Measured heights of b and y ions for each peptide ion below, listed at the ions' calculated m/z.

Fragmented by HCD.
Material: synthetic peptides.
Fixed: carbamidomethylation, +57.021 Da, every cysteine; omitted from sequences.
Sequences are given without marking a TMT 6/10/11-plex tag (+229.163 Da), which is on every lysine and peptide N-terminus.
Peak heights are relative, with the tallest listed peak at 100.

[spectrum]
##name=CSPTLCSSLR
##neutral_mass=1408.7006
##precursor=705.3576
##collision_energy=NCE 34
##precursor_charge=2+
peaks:
[175.119,100%] "y1"
[1020.514,59%] "y9"
[390.201,57%] "b1"
[788.417,53%] "b5"
[477.233,51%] "b2"
[933.482,48%] "y8"
[675.333,36%] "b4"
[1122.512,19%] "b8"
[1235.596,14%] "b9"
[288.203,12%] "y2"

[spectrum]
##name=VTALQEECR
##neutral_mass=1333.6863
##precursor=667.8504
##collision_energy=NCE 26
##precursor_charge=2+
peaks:
[1006.462,100%] "y8"
[329.239,72%] "b1"
[1000.551,67%] "b7"
[335.150,51%] "y2"
[871.509,50%] "b6"
[464.192,41%] "y3"
[175.119,40%] "y1"
[614.407,34%] "b4"
[742.466,31%] "b5"
[501.323,24%] "b3"
[1160.582,24%] "b8"
[905.415,22%] "y7"
[430.286,20%] "b2"
[834.377,15%] "y6"
[721.293,14%] "y5"

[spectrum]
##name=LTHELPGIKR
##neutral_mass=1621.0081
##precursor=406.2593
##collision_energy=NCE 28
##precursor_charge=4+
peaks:
[400.271,100%] "y5++"
[521.335,49%] "y7++"
[355.705,40%] "b4++"
[456.813,35%] "y6++"
[291.184,20%] "b3++"
[444.302,20%] "b2"
[412.247,12%] "b5++"
[581.361,11%] "b3"
[343.254,10%] "b1"
[710.403,8%] "b4"
[393.578,7%] "y8+++"
[175.119,6%] "y1"
[267.183,5%] "y5+++"
[489.285,4%] "b7++"
[351.745,3%] "y4++"
[589.864,3%] "y8++"
[483.306,2%] "b9+++"
[640.388,1%] "y9++"
[799.535,1%] "y5"
[823.488,1%] "b5"

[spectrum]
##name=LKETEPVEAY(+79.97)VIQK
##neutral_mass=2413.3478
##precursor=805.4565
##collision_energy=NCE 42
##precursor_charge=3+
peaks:
[376.276,100%] "y1"
[530.326,87%] "b5++"
[504.334,73%] "y2"
[578.853,71%] "b6++"
[692.908,61%] "b8++"
[617.418,49%] "y3"
[628.387,41%] "b7++"
[716.487,40%] "y4"
[728.427,40%] "b9++"
[343.254,27%] "b1"
[1059.645,25%] "b5"
[465.805,24%] "b4++"
[415.281,19%] "b3++"
[849.941,13%] "b10++"
[829.555,12%] "b3"
[700.512,9%] "b2"
[930.602,9%] "b4"
[959.516,9%] "y5"
[1030.554,7%] "y6"
[350.760,5%] "b2++"
[1156.698,5%] "b6"
[1255.766,4%] "b7"
[1384.809,4%] "b8"

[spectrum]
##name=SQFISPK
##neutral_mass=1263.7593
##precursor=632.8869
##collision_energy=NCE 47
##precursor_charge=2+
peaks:
[473.328,100%] "y2"
[445.261,93%] "b2"
[592.329,75%] "b3"
[317.202,63%] "b1"
[376.276,61%] "y1"
[560.361,37%] "y3"
[705.413,23%] "b4"
[792.445,11%] "b5"
[673.445,7%] "y4"